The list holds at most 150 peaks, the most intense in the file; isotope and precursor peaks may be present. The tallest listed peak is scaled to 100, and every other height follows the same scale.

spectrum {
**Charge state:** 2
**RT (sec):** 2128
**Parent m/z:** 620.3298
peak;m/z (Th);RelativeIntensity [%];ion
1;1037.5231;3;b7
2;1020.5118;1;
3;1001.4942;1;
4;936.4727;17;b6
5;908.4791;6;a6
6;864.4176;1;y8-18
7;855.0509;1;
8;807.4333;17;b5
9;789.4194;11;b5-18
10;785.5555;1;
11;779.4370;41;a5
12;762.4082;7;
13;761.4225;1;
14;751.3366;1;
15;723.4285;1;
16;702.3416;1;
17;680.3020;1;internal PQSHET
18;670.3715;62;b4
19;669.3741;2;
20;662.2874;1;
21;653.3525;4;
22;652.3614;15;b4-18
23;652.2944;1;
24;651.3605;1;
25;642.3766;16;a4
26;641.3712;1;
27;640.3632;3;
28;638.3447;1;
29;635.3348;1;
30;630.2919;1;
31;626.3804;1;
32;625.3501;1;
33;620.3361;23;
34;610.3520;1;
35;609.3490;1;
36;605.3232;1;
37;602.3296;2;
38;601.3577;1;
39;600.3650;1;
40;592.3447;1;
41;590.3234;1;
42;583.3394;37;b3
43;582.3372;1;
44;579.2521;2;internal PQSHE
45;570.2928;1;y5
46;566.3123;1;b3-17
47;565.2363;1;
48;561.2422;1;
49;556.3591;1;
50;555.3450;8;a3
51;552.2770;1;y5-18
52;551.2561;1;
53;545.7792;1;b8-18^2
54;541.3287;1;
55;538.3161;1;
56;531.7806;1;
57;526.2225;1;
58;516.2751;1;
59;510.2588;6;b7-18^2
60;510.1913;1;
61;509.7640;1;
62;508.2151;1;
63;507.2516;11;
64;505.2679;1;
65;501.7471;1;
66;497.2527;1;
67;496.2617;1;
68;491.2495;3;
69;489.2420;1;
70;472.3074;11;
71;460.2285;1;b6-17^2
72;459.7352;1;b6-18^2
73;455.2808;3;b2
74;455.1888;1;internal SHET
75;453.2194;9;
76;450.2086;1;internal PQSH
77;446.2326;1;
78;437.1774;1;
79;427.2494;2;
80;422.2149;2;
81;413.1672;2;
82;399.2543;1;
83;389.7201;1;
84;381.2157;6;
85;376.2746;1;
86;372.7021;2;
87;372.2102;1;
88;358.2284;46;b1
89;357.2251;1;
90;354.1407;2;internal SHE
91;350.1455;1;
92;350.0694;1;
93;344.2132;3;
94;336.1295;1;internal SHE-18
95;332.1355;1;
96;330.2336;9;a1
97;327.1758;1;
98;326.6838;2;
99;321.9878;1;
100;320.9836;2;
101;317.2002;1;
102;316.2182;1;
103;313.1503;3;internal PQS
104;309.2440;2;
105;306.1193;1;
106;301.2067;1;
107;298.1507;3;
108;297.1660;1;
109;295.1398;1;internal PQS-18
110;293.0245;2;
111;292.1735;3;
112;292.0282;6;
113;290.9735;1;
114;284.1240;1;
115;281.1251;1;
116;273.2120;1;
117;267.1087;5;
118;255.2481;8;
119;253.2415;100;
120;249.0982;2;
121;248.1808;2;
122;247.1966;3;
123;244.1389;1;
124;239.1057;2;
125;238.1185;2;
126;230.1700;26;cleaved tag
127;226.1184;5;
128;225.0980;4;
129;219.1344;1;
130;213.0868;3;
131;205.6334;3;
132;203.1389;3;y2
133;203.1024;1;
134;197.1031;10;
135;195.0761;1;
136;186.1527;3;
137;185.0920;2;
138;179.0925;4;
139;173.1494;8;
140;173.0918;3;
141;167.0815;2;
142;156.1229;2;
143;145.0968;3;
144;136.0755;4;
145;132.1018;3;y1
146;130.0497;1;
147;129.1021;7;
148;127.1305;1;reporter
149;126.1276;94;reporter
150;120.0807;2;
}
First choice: (tmt)-QPQSHETAL
How sure: very strong, 99%
PTMs: a TMT 6/10/11-plex tag on the N-terminus | Chemical formula: C50[13C]4H87N14[15N]O18 | Precursor error: -0.6 ppm | Intensity explained: 55% | Bond coverage: 8 of 8 | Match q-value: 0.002 | Protein match: Poly [ADP-ribose] polymerase tankyrase-1 (TNKS, O95271) | Species: Homo sapiens | Precursor neutral mass: 1238.645 Da | Peptide ends: one end was not made by the enzyme

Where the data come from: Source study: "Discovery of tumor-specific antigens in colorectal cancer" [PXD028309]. Sampled organism(s): Homo sapiens. CHAPS lysis, W6/32 anti-HLA class I immunoprecipitation of MHC I peptides, TMT labeling (TMT6plex cell lines, TMT10plex tissues), C18 desalting; nanoLC C18 106-min gradient, Orbitrap Exploris 480 positive mode DDA top20. The proteins were cleaved with trypsin. Instrument of acquisition: Orbitrap Exploris 480.